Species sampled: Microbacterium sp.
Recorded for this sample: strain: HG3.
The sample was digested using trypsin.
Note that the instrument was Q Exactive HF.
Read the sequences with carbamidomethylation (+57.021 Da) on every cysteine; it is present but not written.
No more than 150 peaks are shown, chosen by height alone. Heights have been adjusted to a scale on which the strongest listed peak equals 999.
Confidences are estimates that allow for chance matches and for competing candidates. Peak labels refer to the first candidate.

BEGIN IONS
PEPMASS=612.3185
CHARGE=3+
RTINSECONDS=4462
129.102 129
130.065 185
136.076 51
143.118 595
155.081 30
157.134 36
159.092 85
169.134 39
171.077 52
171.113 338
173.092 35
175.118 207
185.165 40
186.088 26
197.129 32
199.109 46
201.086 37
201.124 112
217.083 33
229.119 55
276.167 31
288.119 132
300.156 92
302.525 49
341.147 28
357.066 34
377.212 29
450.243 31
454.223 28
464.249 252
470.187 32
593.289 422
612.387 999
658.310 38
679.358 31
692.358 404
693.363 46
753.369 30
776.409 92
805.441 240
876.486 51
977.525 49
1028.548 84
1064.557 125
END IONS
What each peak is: 143.118 -> a2 | 593.289 -> y5 | 692.358 -> y6 | 171.113 -> b2 | 464.249 -> y4 | 805.441 -> y7 | 175.118 -> y1 | 288.119 -> internal EAS | 1064.557 -> y10 | 201.124 -> internal LS | 300.156 -> b3 | 229.119 -> internal VE | 876.486 -> y8 | 977.525 -> y9 | 693.363 -> y6+i | 658.310 -> b7 | 201.086 -> internal EA | 173.092 -> internal TA | 217.083 -> internal SE | 276.167 -> y2 | 155.081 -> internal TA-18 | 377.212 -> y3
Interpretation: AVEASEALSTALVESTTR - 99%
Mods: none
Chemical formula: C76H131N21O31
Theoretical neutral mass: 1833.9320 Da
Mass error: +0.9 ppm
Share of listed intensity explained: 61%
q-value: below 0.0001
Measured neutral mass: 1833.934 Da
Order not shown by the fragments: A1-V2, A4-A7